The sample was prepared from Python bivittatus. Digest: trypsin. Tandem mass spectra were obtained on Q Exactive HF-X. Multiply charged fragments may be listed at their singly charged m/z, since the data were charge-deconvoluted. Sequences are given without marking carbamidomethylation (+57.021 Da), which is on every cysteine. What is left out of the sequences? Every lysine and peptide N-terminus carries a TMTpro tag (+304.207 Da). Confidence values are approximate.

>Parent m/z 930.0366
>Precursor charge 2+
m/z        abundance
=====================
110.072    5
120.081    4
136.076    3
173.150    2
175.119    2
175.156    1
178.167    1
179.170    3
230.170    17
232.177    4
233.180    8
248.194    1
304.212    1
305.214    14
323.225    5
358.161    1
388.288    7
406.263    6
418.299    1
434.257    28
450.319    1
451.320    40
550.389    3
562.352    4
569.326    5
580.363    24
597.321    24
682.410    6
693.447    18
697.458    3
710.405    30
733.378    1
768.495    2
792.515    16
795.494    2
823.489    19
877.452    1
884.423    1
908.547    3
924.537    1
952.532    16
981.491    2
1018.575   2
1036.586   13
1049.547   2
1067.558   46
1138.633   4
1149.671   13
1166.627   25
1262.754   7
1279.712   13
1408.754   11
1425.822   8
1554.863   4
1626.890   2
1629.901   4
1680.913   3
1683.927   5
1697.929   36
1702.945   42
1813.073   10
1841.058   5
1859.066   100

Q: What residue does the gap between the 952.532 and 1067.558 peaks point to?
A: The spacing comes out at 115.026. That corresponds to aspartate (D), residue mass 115.027.

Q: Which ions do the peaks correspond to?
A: 136.076 Y immonium | 305.214 cleaved tag | 358.161 internal LED | 406.263 a1 | 434.257 b1 | 451.320 y1 | 562.352 y2-H2O | 569.326 a2 | 580.363 y2 | 597.321 b2 | 682.410 a3 | 693.447 y3 | 710.405 b3 | 792.515 y4 | 795.494 a4 | 823.489 b4 | 924.537 a5 | 952.532 b5 | 1018.575 y6-H2O | 1036.586 y6 | 1049.547 b6-H2O | 1067.558 b6 | 1138.633 a7 | 1149.671 y7 | 1166.627 b7 | 1262.754 y8 | 1279.712 b8 | 1408.754 b9 | 1425.822 y9 | 1859.066 p

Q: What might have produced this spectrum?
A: {"EYLLEDVIEK": "99%"}

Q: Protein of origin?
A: ATP-dependent DNA/RNA helicase DHX36 (DHX36, A0A9F2R163), residues 380 to 389.